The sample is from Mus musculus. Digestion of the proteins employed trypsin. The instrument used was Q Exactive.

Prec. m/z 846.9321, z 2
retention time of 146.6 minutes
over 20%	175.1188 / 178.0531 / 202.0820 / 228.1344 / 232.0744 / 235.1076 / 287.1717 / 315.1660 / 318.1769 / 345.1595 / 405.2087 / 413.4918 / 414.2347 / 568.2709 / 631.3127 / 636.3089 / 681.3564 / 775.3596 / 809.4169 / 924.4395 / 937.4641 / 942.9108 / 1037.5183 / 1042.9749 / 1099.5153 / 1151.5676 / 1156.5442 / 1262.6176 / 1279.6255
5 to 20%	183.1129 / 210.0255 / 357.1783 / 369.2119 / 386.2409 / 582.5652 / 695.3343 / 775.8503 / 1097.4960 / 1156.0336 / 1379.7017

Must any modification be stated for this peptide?
No modification to report.

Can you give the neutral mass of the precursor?
With 1.00728 as the proton mass, (m/z − 1.00728) × 2 = 1691.850 Da.

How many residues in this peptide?
It has 17 residues.

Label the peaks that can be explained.
318.1769 = y4+ | 405.2087 = y5+ | 568.2709 = y6+ | 681.3564 = y7+ | 809.4169 = y8+ | 924.4395 = y9+ | 1037.5183 = y10+ | 1151.5676 = y11+ | 1279.6255 = y12+ | 202.0820 = b3+ | 315.1660 = b4+ | 414.2347 = b5+ | 631.3127 = y12-H2O++ | 287.1717 = a4+ | 386.2409 = a5+ | 228.1344 = int. VQ | 357.1783 = int. IDQ

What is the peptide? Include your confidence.
SGGLVQNIDQLYSGGGK
Estimated confidence: secure, 99%
Not ruled out: none found